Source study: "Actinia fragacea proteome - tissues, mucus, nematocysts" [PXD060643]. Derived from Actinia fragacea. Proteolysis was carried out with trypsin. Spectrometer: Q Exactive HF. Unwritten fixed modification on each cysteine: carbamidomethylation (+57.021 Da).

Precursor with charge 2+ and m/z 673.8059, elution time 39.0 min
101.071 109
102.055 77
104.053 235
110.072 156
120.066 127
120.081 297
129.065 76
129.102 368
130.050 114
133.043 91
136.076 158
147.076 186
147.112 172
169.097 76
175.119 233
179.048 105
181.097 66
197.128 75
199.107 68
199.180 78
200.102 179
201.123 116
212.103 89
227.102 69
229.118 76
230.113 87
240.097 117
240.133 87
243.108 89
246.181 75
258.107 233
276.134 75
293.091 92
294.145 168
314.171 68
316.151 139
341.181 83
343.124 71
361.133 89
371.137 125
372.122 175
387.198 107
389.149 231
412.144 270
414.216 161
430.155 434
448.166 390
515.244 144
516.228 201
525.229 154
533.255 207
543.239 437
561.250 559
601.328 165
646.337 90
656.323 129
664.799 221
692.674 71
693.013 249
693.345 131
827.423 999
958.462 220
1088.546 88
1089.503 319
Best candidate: QEMMPETLPDR - 99%
PTMs: none; Elemental formula: C55H91N15O20S2; Share of listed intensity explained: 34%; Backbone bonds with an ion: 6 of 10; Protein match: Microtubule-associated protein futsch-like (LOC116298974, A0A6P8ICI1); Residues: 267-277; Measured neutral mass: 1345.597 Da; Residues whose order the peaks leave open: Q1-E2, P5-E6, T7-L8, P9-D10
Peak annotations: 101.071 is a1+, 102.055 is immonium E, 104.053 is immonium M, 175.119 is y1+, 230.113 is a2+, 240.097 is b2-H2O+, 258.107 is b2+, 371.137 is b3-H2O+, 372.122 is b3-NH3+, 387.198 is y3+, 389.149 is b3+, 414.216 is y7++, 601.328 is y5+, 664.799 is parent-H2O++, 827.423 is y7+, 958.462 is y8+, 1089.503 is y9+